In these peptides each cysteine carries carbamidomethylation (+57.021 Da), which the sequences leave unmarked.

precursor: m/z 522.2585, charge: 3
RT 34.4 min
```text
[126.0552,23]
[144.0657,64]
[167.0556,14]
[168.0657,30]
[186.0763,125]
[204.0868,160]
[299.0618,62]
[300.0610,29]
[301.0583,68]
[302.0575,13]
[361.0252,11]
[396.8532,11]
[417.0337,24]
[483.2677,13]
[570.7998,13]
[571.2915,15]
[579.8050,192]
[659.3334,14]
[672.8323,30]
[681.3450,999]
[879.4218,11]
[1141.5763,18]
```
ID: not identified

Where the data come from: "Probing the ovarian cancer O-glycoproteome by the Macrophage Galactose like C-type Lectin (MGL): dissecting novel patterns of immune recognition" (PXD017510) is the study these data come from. This sample is of Homo sapiens origin. Conditions of this sample: strain: OVCAR-3; material: secretome (conditioned culture medium); genotype: COSMC knockout (SimpleCell); medium: RPMI 1640 with 10% fetal calf serum; health: ovarian cancer; extract: VVA lectin weak affinity chromatography Tn-glycopeptide enrichment. Proteolysis: trypsin. Setup: Orbitrap Fusion, HCD.